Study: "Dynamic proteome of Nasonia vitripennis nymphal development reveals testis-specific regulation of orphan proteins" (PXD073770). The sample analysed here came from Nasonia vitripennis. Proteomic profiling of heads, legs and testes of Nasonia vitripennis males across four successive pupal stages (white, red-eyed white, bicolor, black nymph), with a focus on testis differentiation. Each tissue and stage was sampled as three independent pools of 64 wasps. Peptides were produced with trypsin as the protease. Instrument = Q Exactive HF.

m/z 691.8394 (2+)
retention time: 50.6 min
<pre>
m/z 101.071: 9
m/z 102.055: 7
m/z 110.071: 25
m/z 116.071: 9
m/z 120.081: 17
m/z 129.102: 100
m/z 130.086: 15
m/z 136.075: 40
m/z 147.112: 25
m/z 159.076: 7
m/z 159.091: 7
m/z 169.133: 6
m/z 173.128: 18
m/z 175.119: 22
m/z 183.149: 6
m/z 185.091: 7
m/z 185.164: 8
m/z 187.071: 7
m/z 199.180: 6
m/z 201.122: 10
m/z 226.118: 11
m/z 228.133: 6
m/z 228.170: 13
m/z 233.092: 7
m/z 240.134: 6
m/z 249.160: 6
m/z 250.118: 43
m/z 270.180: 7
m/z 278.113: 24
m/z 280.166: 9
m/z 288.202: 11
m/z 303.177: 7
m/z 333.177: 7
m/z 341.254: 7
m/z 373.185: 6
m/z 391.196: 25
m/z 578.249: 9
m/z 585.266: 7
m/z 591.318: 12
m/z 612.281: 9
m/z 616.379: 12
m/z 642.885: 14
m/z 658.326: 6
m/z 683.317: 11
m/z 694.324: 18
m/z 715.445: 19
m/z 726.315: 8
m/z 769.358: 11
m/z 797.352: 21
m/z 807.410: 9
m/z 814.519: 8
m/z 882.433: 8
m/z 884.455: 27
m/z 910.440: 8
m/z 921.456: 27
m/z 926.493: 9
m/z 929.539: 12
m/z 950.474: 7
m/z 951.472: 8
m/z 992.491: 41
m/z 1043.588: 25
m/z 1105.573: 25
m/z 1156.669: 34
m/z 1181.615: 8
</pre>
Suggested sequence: NYLANLNNYQR, fairly confident
Modified residues: none; Elemental formula: C60H91N19O19; Calculated mass: 1381.6739 Da; Precursor error: -6.9 ppm; Intensity explained: 31%; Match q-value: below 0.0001; Source protein: DHHA2 domain-containing protein (A0A7M7Q632); Neutral mass: 1381.664 Da; Order not fixed by the main ion series: N1-Y2, N7-Y9
Labelled peaks: {"immonium Q": 101.071, "immonium Y": 136.075, "y1": 175.119, "a2": 250.118, "b2": 278.113, "y2": 303.177, "b3-H2O": 373.185, "b3": 391.196, "y5": 694.324, "y6": 807.410, "y7": 921.456, "y8": 992.491, "y9": 1105.573}